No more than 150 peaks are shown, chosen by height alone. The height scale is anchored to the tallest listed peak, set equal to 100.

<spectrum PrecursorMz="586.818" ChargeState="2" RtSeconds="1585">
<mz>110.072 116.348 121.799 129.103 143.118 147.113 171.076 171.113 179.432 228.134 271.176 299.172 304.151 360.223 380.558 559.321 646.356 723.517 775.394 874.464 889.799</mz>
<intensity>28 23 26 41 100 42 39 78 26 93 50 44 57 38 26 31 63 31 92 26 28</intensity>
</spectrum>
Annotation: 147.113 is y1 +K, 360.223 is y3 +NV, 559.321 is y6 +GAA, 646.356 is y7 +S, 775.394 is y8 +E, 874.464 is y9 +V, 171.113 is b2 +VA, 228.134 is b3 +G, 299.172 is b4 +A, 129.103 is y1-H2O, 143.118 is a2, 271.176 is a4
Best candidate: VAGAVESGAANVK - almost certain
Calculated mass: 1171.6197 Da; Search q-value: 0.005; Protein: Uncharacterized protein (KTH64_14060, A0A2R4UQ53); Protein positions: 97-109; Taxon: Acinetobacter junii; Measured neutral mass: 1171.621 Da; Residues the ladder does not order: V1-A2, G8-A10, N11-V12

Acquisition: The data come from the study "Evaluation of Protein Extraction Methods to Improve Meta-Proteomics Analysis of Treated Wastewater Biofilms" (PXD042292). The proteins had been digested by trypsin. Note that the instrument was Q Exactive HF.